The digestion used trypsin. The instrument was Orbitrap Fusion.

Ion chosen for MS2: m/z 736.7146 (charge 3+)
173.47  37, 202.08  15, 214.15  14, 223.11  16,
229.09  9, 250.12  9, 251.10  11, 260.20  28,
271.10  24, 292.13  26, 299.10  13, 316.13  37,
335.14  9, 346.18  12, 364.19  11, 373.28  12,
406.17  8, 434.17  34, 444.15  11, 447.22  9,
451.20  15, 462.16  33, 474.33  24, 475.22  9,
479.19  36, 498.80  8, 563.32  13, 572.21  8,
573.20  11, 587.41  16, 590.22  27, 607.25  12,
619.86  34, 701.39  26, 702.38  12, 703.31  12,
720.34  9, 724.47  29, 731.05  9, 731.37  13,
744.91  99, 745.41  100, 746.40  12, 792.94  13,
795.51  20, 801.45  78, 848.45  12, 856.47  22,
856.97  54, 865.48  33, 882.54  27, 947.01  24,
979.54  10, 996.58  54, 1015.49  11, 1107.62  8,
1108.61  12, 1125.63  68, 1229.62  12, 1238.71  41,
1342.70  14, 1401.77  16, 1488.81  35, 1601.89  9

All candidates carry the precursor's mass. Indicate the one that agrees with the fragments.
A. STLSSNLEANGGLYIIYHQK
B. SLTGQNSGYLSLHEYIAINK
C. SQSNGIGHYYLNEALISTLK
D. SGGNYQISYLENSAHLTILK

Answer D: SGGNYQISYLENSAHLTILK. b and y ions with a match: 1 for A, 0 for B, 1 for C and 25 for D.

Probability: 99%
Peaks accounted for:
202.08  b3
223.11  int SY-CO
229.09  int GGN
251.10  int SY
260.20  y2
292.13  int YQ
299.10  b4-NH3
316.13  b4
335.14  int GNY
346.18  int ISY-H2O
364.19  int ISY
373.28  y3
406.17  int NYQ
451.20  a5
462.16  b5-NH3
474.33  y4
479.19  b5
498.80  y9++
563.32  y10++
587.41  y5
590.22  b6-NH3
607.25  b6
619.86  y11++
701.39  y12++
703.31  b7-NH3
724.47  y6
731.05  precursor-NH3+++
731.37  precursor-NH3+++ isotope
744.91  y13++
745.41  y13++ isotope
792.94  y14-NH3++
795.51  y7
801.45  y14++
856.47  y15-H2O++
856.97  y15-NH3++
865.48  y15++
882.54  y8
947.01  y16++
996.58  y9
1107.62  y10-H2O
1108.61  y10-NH3
1125.63  y10
1238.71  y11
1401.77  y12
1488.81  y13
1601.89  y14